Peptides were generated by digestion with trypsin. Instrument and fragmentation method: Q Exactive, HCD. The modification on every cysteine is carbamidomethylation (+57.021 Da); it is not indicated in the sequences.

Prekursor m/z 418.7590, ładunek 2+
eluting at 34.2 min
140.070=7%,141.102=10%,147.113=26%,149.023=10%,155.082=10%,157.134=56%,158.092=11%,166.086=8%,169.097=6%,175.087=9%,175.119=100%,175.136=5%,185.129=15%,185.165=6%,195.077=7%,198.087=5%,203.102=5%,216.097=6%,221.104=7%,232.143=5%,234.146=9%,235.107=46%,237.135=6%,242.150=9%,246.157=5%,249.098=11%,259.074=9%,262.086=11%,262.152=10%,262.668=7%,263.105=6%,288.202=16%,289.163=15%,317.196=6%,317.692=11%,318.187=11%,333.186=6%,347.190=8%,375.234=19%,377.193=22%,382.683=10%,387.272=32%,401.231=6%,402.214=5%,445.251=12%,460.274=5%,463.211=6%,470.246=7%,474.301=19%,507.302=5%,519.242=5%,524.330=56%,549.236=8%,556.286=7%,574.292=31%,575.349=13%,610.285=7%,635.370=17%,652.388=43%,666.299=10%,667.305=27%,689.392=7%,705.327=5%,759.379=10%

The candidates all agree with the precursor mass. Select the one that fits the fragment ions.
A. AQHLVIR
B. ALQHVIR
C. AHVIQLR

B, which is ALQHVIR. Count the b and y ions that match: 3 for A, 7 for B and 2 for C.

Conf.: 0.95
Ions assigned:
* 157.134 = a2
* 158.092 = y1-NH3
* 175.119 = y1
* 185.129 = b2
* 237.135 = internal-HV
* 242.150 = internal-LQ
* 262.668 = y4++
* 288.202 = y2
* 318.187 = y5-NH3++
* 387.272 = y3
* 507.302 = y4-NH3
* 524.330 = y4
* 635.370 = y5-NH3
* 652.388 = y5